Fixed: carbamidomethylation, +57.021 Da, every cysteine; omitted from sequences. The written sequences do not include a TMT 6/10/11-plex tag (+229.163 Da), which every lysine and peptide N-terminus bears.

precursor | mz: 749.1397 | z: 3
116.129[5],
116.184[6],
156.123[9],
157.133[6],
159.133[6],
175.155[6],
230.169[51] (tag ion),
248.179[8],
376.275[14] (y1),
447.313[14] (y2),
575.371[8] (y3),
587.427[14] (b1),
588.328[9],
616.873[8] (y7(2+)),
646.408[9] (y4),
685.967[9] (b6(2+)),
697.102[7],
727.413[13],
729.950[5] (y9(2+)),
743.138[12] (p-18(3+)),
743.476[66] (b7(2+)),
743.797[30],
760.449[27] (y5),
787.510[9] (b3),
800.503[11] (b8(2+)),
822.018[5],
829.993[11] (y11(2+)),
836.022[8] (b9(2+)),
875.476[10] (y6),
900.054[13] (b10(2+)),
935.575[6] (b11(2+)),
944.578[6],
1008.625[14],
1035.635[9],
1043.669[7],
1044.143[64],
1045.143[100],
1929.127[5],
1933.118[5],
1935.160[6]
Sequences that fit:
1. KAEIIKDNAQAK, high, 99%
Modified residues: only the fixed ones
Precursor error: -0.2 ppm
Species: Qipengyuania flava
Precursor neutral mass: 2244.397 Da

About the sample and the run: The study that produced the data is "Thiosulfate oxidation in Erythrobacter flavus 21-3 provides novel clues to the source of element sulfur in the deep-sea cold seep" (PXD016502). The sample was prepared from Qipengyuania flava. Recorded for this sample: strain: 21-3; genome: CP032228; material: cells; genotype: wild type; medium: 2216E marine broth in artificial seawater. The sample was digested using trypsin. The spectra come from Q Exactive Plus, and fragmentation was by HCD.